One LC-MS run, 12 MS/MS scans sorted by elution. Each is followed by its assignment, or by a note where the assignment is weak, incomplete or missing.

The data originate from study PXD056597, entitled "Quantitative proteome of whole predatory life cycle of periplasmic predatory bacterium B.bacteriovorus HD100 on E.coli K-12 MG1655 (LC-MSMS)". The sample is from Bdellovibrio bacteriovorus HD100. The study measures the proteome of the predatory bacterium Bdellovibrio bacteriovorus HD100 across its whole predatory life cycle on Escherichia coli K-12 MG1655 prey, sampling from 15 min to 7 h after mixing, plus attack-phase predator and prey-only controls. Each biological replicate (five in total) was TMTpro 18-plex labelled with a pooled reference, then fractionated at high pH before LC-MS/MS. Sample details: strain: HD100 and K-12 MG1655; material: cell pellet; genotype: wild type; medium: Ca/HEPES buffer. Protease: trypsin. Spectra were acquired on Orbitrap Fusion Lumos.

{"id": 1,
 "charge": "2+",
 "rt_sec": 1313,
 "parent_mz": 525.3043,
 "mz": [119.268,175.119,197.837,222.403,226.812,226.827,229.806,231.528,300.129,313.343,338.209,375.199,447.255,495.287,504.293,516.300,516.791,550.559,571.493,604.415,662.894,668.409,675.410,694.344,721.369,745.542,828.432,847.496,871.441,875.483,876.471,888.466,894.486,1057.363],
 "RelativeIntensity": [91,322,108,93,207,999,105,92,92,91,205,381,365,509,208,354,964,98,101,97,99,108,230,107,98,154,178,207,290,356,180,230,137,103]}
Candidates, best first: unassigned
Precursor neutral mass: 1048.594 Da

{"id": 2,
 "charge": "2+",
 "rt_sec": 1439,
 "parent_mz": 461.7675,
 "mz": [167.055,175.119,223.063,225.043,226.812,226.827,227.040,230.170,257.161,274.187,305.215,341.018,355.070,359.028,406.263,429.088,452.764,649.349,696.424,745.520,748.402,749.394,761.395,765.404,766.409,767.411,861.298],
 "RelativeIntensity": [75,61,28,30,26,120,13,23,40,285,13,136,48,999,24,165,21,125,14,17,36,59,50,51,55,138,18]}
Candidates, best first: none found
Precursor neutral mass: 921.520 Da

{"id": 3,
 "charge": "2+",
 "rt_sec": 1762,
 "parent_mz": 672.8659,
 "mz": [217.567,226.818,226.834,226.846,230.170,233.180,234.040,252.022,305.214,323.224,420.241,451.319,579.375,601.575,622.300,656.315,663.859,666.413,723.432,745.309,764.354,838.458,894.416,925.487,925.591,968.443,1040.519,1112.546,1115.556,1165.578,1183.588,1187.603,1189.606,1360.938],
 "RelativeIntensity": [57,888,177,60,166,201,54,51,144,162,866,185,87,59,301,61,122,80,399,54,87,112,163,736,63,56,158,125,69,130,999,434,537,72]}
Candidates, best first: {"[TMTpro]-DDGSSQK[TMTpro]": "less likely"}
Precursor neutral mass: 1343.717 Da
What each peak is:
| m/z | ion |
|---|---|
| 305.214 | tag ion |
| 420.241 | b1 |
| 451.319 | y1 |
| 579.375 | y2 |
| 663.859 | p-H2O++ |
| 666.413 | y3 |
| 894.416 | b6 |
| 925.487 | y6 |

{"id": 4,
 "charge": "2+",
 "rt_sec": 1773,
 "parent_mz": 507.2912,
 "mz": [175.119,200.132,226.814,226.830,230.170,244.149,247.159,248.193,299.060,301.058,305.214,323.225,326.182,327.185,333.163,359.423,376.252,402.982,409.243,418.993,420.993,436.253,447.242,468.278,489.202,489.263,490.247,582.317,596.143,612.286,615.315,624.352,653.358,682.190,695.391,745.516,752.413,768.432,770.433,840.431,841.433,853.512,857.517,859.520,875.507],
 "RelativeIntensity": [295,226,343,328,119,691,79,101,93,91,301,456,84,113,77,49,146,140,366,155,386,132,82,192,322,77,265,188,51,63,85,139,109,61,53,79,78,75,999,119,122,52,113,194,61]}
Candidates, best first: not identified
Precursor neutral mass: 1012.568 Da

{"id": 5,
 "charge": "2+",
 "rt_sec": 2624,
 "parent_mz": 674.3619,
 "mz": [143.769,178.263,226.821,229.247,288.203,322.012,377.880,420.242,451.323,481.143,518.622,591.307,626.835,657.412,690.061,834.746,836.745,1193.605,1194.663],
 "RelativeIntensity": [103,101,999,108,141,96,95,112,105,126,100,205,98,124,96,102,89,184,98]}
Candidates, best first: no reliable match
Precursor neutral mass: 1346.709 Da

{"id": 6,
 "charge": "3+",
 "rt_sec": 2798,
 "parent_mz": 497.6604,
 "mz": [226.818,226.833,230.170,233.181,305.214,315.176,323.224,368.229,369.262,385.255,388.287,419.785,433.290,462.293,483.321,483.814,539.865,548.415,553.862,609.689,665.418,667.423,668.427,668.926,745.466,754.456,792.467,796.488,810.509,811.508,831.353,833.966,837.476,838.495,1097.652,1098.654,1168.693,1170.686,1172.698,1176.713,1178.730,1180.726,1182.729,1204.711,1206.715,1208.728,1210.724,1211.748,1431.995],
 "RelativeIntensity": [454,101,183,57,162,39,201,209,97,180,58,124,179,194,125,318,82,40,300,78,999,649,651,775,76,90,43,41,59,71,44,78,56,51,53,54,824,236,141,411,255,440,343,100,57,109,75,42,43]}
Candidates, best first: {"[TMTpro]-K[TMTpro]QQLPIR": "less likely"}
Precursor neutral mass: 1489.959 Da
What each peak is:
| m/z | ion |
|---|---|
| 305.214 | tag ion |
| 368.229 | y3-NH3 |
| 369.262 | b1++ |
| 385.255 | y3 |
| 433.290 | b2++ |
| 553.862 | b4++ |
| 754.456 | y6 |

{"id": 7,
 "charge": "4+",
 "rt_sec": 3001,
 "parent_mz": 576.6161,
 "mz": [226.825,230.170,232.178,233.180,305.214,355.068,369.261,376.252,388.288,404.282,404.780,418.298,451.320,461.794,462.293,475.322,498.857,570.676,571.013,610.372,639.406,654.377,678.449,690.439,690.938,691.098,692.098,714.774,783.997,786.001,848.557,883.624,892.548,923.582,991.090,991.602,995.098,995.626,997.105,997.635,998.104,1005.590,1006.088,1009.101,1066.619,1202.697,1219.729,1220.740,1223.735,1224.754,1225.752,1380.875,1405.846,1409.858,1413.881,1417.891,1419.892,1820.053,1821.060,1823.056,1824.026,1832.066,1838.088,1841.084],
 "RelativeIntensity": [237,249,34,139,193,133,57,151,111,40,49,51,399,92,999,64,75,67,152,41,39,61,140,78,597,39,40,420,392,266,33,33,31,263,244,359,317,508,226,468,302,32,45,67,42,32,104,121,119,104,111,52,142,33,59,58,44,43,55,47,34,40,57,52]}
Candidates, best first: {"[TMTpro]-AK[TMTpro]DPSAELK[TMTpro]K[TMTpro]": "highly likely"}
Taxon: Bdellovibrio bacteriovorus
Precursor neutral mass: 2302.435 Da
What each peak is:
| m/z | ion |
|---|---|
| 305.214 | tag ion |
| 376.252 | b1 |
| 404.780 | b2++ |
| 451.320 | y1 |
| 462.293 | b3++ |
| 498.857 | y3++ |
| 654.377 | b7++ |
| 690.938 | y7++ |
| 883.624 | y2 |
| 923.582 | b3 |
| 1380.875 | y7 |

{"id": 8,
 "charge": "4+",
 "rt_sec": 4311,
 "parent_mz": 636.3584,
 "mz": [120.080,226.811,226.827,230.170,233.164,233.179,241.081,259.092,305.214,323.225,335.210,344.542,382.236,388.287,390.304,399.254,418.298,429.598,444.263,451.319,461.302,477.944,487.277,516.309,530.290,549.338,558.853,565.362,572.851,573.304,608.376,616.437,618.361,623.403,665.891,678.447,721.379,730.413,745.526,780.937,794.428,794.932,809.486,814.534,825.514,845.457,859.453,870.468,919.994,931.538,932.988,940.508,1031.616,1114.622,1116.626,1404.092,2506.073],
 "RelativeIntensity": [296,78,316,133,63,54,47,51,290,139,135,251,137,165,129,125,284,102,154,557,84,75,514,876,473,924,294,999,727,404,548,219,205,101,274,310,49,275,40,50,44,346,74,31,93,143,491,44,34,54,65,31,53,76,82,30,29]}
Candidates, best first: no confident match
Precursor neutral mass: 2541.404 Da

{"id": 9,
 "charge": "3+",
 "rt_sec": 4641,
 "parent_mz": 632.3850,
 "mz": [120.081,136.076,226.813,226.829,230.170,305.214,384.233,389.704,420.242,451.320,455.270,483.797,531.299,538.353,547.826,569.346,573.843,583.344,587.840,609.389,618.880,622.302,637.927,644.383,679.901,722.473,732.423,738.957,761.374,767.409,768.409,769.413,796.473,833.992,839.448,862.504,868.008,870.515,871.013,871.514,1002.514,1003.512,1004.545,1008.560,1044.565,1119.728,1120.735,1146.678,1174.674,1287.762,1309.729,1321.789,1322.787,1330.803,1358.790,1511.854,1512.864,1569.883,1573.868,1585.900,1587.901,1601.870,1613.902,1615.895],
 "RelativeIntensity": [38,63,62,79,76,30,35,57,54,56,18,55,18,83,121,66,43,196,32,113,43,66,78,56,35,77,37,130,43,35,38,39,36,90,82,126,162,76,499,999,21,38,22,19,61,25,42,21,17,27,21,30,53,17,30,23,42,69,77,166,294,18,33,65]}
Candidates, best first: unidentified
Precursor neutral mass: 1894.133 Da

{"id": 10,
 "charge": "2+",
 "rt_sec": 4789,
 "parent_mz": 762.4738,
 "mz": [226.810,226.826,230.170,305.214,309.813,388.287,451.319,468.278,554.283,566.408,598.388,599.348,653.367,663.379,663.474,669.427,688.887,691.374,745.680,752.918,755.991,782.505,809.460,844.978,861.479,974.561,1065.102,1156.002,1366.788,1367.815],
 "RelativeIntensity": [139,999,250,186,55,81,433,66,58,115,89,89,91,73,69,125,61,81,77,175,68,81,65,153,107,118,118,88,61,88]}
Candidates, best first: unassigned
Precursor neutral mass: 1522.933 Da

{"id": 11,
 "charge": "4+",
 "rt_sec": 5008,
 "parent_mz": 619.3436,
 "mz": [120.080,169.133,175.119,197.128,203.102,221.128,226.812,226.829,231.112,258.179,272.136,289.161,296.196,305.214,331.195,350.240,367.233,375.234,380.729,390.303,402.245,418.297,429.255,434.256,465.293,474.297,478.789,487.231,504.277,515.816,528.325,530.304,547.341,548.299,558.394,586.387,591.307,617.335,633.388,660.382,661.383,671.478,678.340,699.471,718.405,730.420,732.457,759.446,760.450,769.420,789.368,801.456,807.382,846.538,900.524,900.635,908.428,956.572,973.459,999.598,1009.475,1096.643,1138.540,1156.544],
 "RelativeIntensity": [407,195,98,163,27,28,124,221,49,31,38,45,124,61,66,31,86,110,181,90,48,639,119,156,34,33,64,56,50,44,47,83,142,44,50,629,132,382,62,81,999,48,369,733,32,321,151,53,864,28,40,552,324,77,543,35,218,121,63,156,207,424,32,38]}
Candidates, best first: no peptide assigned
Precursor neutral mass: 2473.345 Da
Seems to contain ions of: [TMTpro]-ELNVPVVALSQLNR, 3+, precursor 619.37. Ions: y1 175.119, y2 289.161, y3 402.245, y4 530.304, b2 547.341, y5 617.335, b3 661.383, y6 730.420, b4 760.450, y7 801.456, y8 900.524, b6 956.572, y9 999.598, y10 1096.643

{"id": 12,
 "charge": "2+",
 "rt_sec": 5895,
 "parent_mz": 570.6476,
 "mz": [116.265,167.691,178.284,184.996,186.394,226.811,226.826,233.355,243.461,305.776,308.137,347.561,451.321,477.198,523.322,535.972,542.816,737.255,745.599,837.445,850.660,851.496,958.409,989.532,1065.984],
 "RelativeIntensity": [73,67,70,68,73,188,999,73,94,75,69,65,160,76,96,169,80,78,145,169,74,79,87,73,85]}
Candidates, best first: no confident match
Precursor neutral mass: 1139.281 Da